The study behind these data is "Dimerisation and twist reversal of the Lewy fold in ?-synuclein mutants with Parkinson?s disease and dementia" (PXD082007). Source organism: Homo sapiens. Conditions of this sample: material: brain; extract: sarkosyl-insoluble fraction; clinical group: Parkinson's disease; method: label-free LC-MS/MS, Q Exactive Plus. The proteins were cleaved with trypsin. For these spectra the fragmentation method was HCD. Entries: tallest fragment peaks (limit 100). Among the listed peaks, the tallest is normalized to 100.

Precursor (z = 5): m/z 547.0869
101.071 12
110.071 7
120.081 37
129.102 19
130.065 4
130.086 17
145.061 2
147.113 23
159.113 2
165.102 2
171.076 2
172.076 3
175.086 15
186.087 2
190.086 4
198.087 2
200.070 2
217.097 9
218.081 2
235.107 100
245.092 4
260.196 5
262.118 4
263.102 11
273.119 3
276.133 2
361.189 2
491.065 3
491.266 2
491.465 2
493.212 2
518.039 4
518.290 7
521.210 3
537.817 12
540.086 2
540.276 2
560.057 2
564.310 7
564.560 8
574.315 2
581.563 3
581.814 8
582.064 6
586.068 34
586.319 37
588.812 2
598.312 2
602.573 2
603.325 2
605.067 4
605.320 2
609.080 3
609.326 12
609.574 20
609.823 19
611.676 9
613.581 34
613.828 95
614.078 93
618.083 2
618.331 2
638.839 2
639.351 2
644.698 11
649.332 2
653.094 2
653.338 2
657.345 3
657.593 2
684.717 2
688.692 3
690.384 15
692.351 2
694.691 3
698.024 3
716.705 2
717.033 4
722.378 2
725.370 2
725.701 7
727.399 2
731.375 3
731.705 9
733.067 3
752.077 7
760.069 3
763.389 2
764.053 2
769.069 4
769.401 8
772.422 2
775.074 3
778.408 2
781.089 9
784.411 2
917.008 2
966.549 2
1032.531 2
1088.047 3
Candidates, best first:
1. DFQSGQHVIVRTSPNHRYTFTLK (prob. 99%)
PTMs: none
Chemical formula: C122H187N37O35
Error: -0.3 ppm
Bonds covered: 11 of 22
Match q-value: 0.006
Organism: Homo sapiens
Observed mass: 2730.398 Da
Residues whose order the peaks leave open: D1-F2, I9-S13, P14-R17, Y18-T21
Matched peaks: imm Q (101.071), imm H (110.071), imm F (120.081), y1-H2O (129.102), y1-NH3 (130.086), y1 (147.113), a2 (235.107), b2-H2O (245.092), y2 (260.196), b2 (263.102), internal QSG (273.119), y15³⁺ (611.676), y10²⁺ (638.839), y16³⁺ (644.698), y17³⁺ (690.384), y18³⁺ (733.067), y19³⁺ (752.077), y6 (772.422), y20³⁺ (781.089), y15²⁺ (917.008), y16²⁺ (966.549)